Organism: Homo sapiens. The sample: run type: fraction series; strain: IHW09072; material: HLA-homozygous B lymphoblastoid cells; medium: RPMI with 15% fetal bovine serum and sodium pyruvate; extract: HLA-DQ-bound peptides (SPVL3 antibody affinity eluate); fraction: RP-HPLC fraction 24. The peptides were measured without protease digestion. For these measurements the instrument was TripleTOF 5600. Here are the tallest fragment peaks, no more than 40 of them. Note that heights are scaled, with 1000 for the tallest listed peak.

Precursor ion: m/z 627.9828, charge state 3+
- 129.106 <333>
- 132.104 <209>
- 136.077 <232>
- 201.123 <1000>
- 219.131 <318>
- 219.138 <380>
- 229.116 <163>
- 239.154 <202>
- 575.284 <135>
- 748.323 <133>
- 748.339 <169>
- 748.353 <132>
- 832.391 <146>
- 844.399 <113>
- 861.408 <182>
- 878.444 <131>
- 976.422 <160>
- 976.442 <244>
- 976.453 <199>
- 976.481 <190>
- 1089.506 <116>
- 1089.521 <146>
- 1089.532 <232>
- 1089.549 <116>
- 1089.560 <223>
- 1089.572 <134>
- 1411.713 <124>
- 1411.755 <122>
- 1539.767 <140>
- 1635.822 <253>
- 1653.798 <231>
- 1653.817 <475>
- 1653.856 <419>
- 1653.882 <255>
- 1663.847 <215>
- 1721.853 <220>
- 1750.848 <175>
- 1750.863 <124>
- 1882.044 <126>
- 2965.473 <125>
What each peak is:
* 132.104 = y1
* 219.131 = y2
* 1411.713 = y12
* 1539.767 = y13
* 1653.817 = y14
* 229.116 = b2
* 861.408 = b7
* 976.453 = b8
* 1089.532 = b9
* 1663.847 = b14
* 832.391 = b14++
* 1750.848 = b15
* 1635.822 = y14-H2O
* 844.399 = b7-NH3
* 201.123 = a2
* 136.077 = Imm-Y
Match: DLNQYRADIKEM(ox)GLSL
Estimated confidence: 99%
Not ruled out: none
Mass error: -1.9 ppm; Bonds covered: 8 of 15; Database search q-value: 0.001; Taxon: Homo sapiens; Neutral mass: 1880.927 Da